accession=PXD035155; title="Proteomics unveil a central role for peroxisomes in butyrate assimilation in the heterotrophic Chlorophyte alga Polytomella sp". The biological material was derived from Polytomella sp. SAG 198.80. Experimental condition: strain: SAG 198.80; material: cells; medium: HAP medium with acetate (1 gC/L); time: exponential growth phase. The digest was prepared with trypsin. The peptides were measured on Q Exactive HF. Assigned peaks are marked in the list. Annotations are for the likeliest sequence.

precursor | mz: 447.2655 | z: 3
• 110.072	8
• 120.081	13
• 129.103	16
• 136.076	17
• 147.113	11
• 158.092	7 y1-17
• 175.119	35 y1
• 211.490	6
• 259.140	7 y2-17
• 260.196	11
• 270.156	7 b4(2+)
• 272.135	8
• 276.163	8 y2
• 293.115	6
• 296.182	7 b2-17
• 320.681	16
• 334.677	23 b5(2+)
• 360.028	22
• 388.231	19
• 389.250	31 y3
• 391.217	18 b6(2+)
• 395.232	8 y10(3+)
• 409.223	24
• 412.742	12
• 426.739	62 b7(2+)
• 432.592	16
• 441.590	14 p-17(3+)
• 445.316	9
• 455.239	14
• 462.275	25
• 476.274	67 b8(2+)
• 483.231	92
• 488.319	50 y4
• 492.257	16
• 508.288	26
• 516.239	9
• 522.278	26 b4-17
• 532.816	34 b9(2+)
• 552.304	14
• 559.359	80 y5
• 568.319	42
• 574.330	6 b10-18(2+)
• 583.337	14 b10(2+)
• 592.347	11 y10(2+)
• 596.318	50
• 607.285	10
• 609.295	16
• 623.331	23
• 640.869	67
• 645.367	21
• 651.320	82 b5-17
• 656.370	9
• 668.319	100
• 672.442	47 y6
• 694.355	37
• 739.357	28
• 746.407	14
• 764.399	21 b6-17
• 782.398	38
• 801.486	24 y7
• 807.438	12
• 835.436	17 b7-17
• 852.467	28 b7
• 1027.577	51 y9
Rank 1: RRPEELAVLTR, 0.99
Modifications: none | Formula: C57H102N20O17 | Monoisotopic mass: 1338.7732 Da | Precursor error: +1.1 ppm | Intensity explained: 47% | Bond coverage: 9 of 10 | Protein: Flagellar associated protein (PPAR00522_LOCUS17436, A0A7S0YN34) | Order not fixed by the main ion series: P3-E4